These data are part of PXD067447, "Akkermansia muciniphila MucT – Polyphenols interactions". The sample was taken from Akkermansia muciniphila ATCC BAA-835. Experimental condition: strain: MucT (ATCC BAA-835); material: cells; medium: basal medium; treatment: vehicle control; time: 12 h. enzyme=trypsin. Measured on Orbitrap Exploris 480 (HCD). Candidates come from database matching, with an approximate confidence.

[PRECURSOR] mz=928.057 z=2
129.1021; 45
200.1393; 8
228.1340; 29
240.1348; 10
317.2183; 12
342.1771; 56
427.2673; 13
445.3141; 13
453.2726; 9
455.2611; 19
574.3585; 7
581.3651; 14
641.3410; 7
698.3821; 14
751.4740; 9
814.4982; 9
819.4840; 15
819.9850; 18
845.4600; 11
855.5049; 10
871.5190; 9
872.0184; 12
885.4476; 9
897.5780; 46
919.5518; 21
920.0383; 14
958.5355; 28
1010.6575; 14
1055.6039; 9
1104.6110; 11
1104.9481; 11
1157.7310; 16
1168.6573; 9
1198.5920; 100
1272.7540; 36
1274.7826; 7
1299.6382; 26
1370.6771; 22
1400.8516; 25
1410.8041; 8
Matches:
- INNLKDFLPLLEKVAK, probability 0.99
PTMs: none; Formula: C87H147N21O23; Theoretical neutral mass: 1854.0979 Da; Matched intensity: 67%; Bond coverage: 12 of 15; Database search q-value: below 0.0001; Taxon: Akkermansia muciniphila; Precursor neutral mass: 1854.099 Da
Peak annotations:
129.1021; 45 "y1-H2O"
200.1393; 8 "a2"
228.1340; 29 "b2"
240.1348; 10 "unassigned"
317.2183; 12 "y3"
342.1771; 56 "b3"
427.2673; 13 "a4"
445.3141; 13 "y4"
453.2726; 9 "internal PLLE"
455.2611; 19 "b4"
574.3585; 7 "y5"
581.3651; 14 "internal PLLEK"
641.3410; 7 "unassigned"
698.3821; 14 "b6"
751.4740; 9 "unassigned"
814.4982; 9 "y14^2"
819.4840; 15 "b14^2"
819.9850; 18 "b14^2 M+1"
845.4600; 11 "b7"
855.5049; 10 "unassigned"
871.5190; 9 "y15^2"
872.0184; 12 "y15^2 M+1"
885.4476; 9 "unassigned"
897.5780; 46 "y8"
919.5518; 21 "p-NH3^2"
920.0383; 14 "unassigned"
958.5355; 28 "b8"
1010.6575; 14 "y9"
1055.6039; 9 "unassigned"
1104.6110; 11 "unassigned"
1104.9481; 11 "unassigned"
1157.7310; 16 "y10"
1168.6573; 9 "unassigned"
1198.5920; 100 "unassigned"
1272.7540; 36 "y11"
1274.7826; 7 "unassigned"
1299.6382; 26 "unassigned"
1370.6771; 22 "unassigned"
1400.8516; 25 "y12"
1410.8041; 8 "b12"
Likely interfering peptide: ITGSQATPCISEFSLFR [z=2] - y7 885.4476, y10 1198.5920, y11 1299.6382, y12 1370.6771